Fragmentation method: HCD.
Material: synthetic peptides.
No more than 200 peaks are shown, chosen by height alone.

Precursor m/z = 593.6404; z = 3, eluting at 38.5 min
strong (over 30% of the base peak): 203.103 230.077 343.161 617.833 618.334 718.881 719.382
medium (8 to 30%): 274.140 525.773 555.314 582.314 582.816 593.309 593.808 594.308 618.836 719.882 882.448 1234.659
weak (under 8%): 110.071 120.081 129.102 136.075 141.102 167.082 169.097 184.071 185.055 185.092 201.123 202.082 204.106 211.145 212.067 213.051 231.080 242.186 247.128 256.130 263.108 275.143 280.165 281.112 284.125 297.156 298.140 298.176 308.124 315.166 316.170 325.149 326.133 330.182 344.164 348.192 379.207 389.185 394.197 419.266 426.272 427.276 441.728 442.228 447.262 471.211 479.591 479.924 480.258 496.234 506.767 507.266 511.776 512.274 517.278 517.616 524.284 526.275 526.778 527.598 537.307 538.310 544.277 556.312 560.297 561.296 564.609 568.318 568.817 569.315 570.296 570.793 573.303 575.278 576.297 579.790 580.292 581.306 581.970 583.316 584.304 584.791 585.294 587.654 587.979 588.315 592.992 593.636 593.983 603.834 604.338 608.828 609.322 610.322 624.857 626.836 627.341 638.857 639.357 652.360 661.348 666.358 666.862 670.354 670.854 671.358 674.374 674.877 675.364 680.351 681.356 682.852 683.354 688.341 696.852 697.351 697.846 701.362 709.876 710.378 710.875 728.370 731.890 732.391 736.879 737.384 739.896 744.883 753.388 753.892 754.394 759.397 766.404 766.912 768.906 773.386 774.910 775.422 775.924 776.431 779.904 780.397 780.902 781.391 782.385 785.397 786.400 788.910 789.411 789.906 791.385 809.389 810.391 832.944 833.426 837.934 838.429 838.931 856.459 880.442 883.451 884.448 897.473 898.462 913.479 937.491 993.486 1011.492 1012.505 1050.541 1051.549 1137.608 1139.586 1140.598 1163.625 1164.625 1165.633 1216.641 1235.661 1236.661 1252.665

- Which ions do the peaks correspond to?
  203.103	y2 +PS
274.140	y3 +A
524.284	y5 +HI
581.306	y6 +G
728.370	y7 +F
785.397	y8 +G
882.448	y9 +P
441.728	y9(2+)
1011.492	y10 +E
1139.586	y11 +K
570.296	y11(2+)
1252.665	y12 +L
626.836	y12(2+)
670.354	y13(2+) +S
718.881	y14(2+) +P
479.591	y14(3+)
775.422	y15(2+) +I
832.944	y16(2+) +D
230.077	b2 +ND
343.161	b3 +I
897.473	b8
696.852	b13(2+)
753.388	b14(2+) +I
788.910	b15(2+) +A
185.092	y2-18
256.130	y3-18
993.486	y10-18
561.296	y11-18(2+)
1234.659	y12-18
617.833	y12-18(2+)
661.348	y13-18(2+)
709.876	y14-18(2+)
212.067	b2-18
213.051	b2-17
325.149	b3-18
326.133	b3-17
880.442	b8-17
688.341	b13-17(2+)
744.883	b14-17(2+)
779.904	b15-18(2+)
780.397	b15-17(2+)
202.082	a2
315.166	a3
141.102	int AP-28
169.097	int AP
201.123	int SL
211.145	int IP
242.186	int LK
280.165	int IPS-18
284.125	int EPG
298.176	int IPS
379.207	int GHIA
426.272	int PSLK
496.234	int PGFGH
555.314	int PSLKE
110.071	imm. H
120.081	imm. F
204.106	y2 13C
231.080	b2 13C
275.143	y3 13C
316.170	a3 13C
344.164	b3 13C
427.276	int PSLK 13C
442.228	y9(2+) 13C
479.924	y14(3+) 13C
480.258	y14(3+) 13C2
556.312	int PSLKE 13C
570.793	y11(2+) 13C
618.334	y12-18(2+) 13C
618.836	y12-18(2+) 13C2
627.341	y12(2+) 13C
670.854	y13(2+) 13C
671.358	y13(2+) 13C2
697.351	b13(2+) 13C
710.378	y14-18(2+) 13C
710.875	y14-18(2+) 13C2
719.382	y14(2+) 13C
719.882	y14(2+) 13C2
753.892	b14(2+) 13C
754.394	b14(2+) 13C2
775.924	y15(2+) 13C
776.431	y15(2+) 13C2
780.902	b15-17(2+) 13C
786.400	y8 13C
789.411	b15(2+) 13C
789.906	b15(2+) 13C2
883.451	y9 13C
884.448	y9 13C2
1140.598	y11 13C
1235.661	y12-18 13C
1236.661	y12-18 13C2

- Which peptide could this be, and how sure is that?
  NDIPSLKEPGFGHIAPS (near certain, 99%)